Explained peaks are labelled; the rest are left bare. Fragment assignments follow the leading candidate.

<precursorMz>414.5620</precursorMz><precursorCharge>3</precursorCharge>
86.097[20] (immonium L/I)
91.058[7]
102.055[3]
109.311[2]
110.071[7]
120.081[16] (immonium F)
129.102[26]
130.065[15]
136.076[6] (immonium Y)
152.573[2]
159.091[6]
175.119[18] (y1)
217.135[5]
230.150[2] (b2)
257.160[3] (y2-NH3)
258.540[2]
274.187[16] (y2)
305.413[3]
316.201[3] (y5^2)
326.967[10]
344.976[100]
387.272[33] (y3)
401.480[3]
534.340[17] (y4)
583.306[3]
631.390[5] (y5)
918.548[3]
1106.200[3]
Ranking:
- TKYMSPFIVR (99%)
PTMs: none
Elemental formula: C58H92N14O14S
Calculated mass: 1240.6638 Da
Intensity explained: 41%
Cleavages seen: 6 of 9
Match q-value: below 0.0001
Source protein: Small ribosomal subunit protein uS2 (rps2p, A0A060HFP8)
Organism: Nitrososphaera viennensis
Neutral mass: 1240.664 Da

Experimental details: This sample is of Nitrososphaera viennensis EN76 origin. Sample conditions: strain: EN76; material: cells; treatment: copper limitation (TETA chelator); time: 13 days; extract: TRIzol protein extract. Proteins were cut into peptides with trypsin. What were the spectra measured on? Q Exactive Plus. Multiply charged fragments may be listed at their singly charged m/z, since the data were charge-deconvoluted.